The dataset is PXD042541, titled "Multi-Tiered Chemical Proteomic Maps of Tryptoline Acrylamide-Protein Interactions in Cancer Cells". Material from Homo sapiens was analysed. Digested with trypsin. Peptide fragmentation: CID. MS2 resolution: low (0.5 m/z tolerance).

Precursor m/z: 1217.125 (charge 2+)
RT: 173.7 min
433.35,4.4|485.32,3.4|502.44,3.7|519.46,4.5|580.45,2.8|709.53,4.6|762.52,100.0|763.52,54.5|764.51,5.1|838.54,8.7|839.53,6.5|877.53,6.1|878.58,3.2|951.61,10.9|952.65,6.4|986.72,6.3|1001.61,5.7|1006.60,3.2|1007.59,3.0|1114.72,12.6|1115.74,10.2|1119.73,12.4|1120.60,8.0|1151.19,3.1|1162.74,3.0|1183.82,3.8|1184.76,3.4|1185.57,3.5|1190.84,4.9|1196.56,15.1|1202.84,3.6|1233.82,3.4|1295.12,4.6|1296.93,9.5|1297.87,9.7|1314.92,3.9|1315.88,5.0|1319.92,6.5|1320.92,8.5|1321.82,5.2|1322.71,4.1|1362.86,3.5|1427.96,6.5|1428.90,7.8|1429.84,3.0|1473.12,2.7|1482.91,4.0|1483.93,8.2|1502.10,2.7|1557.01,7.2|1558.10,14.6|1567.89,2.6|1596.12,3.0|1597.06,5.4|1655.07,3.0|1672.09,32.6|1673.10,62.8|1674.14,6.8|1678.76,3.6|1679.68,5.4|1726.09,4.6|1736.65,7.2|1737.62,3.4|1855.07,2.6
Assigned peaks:
| m/z | ion |
|---|---|
| 433.35 | b1+ |
| 485.32 | y4-NH3+ |
| 502.44 | y4+ |
| 580.45 | b2+ |
| 709.53 | b3+ |
| 762.52 | y6+ |
| 763.52 | y6+ iso1 |
| 838.54 | b4+ |
| 877.53 | y7+ |
| 878.58 | y7+ iso1 |
| 951.61 | b5+ |
| 952.65 | b5+ iso1 |
| 1006.60 | y8+ |
| 1114.72 | b6+ |
| 1115.74 | b6+ iso1 |
| 1119.73 | y9+ |
| 1120.60 | y9+ iso1 |
| 1183.82 | b7-H2O+ |
| 1296.93 | b8-H2O+ |
| 1297.87 | b8-NH3+ |
| 1314.92 | b8+ |
| 1319.92 | y11+ |
| 1427.96 | b9+ |
| 1482.91 | y12+ |
| 1557.01 | b10+ |
| 1596.12 | y13+ |
| 1655.07 | b11-NH3+ |
| 1672.09 | b11+ |
Top hit: (+304.21)-QFEELYSLLEDPYPMVR [99%]
Calculated monoisotopic mass: 2432.2258 Da | Share of listed intensity explained: 58% | Bonds covered: 11 of 16 | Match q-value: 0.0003 | Source protein: Condensin-2 complex subunit G2 (NCAPG2, Q86XI2) | Taxon: Homo sapiens | Precursor neutral mass: 2432.235 Da